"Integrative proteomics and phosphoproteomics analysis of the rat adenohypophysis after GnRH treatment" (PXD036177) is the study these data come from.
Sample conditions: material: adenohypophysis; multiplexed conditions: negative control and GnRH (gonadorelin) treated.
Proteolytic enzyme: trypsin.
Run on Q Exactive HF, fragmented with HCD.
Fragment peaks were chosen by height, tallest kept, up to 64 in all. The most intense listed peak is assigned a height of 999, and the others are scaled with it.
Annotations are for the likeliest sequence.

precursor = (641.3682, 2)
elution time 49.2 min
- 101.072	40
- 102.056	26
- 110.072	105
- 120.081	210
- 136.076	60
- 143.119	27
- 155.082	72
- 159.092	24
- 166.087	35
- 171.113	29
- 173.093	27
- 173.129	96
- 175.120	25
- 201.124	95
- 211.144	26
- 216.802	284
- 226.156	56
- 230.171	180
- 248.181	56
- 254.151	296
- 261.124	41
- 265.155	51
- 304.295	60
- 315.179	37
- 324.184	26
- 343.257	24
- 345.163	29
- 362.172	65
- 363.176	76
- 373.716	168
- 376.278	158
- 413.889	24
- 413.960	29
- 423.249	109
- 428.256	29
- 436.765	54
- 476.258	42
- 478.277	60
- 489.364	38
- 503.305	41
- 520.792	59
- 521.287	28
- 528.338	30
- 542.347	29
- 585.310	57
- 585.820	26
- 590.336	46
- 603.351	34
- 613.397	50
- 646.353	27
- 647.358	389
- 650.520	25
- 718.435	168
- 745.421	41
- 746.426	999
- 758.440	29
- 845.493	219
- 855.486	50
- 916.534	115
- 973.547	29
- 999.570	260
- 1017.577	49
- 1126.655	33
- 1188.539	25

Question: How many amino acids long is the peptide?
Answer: Number of residues: 11.

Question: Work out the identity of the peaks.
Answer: 166.087 is y1 | 265.155 is y2 | 503.305 is b3 | 590.336 is b4 | 647.358 is b5 | 746.426 is b6 | 845.493 is b7 | 916.534 is b8 | 1017.577 is b9 | 999.570 is b9-H2O | 718.435 is a6 | 143.119 is int VA-CO | 155.082 is int AT-H2O | 171.113 is int VA | 173.093 is int AT | 173.129 is int TV-CO | 201.124 is int TV | 120.081 is immonium F | 230.171 is cleaved tag

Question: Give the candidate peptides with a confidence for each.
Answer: [+229.1629]-SSVSGVVATVF - 99%

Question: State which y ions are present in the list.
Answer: y1 and y2.

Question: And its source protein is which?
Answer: NADH dehydrogenase [ubiquinone] 1 alpha subcomplex subunit 9, mitochondrial (Ndufa9, Q5BK63), residues 49 to 59.

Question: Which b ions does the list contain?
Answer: b3, b4, b5, b6, b7, b8 and b9.

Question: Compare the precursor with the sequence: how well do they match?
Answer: That is an error of +3.1 ppm, since the calculated m/z is 641.3662.